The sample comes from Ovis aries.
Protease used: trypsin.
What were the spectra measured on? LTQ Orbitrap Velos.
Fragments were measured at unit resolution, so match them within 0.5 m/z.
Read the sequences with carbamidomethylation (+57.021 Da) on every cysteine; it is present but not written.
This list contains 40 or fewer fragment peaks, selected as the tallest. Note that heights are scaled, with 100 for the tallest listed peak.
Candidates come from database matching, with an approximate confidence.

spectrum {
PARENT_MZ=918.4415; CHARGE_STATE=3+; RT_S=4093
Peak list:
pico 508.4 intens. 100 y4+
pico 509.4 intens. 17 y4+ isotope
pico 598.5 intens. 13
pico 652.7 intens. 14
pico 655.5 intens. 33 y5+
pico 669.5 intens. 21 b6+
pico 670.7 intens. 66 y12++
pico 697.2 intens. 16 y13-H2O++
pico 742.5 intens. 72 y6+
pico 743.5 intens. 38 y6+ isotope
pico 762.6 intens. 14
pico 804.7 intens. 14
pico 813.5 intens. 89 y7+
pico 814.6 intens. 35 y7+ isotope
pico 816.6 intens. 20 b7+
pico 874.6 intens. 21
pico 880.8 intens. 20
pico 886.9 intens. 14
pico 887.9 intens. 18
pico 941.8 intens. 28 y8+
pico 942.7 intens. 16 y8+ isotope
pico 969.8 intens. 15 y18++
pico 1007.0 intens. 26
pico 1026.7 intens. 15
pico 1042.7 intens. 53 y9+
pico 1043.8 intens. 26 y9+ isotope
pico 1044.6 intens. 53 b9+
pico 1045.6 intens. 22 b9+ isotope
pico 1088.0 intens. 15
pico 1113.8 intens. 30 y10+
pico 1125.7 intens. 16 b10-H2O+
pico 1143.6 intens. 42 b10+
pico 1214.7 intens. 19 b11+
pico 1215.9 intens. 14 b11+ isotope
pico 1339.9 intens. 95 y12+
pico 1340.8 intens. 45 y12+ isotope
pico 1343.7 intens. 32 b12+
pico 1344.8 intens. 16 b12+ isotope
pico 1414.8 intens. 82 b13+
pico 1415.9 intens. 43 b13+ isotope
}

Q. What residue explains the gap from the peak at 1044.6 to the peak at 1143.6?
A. A residue mass of 99.1, that of valine (V), matches the observed gap of 99.0.

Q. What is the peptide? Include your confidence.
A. [Gln->pyro-Glu]-QEGKDQFVEVAEAPEATQASFPVHR - confident

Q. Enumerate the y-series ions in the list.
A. y4, y5, y6, y7, y8, y9, y10, y12 and y18.

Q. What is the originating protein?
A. Ig-like domain-containing protein (JEQ12_005802, A0A836CZR9), residues 155 to 179.

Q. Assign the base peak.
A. The peak at m/z 508.4 comes from y4+, that is, the last 4 residues (PVHR), charge 1+.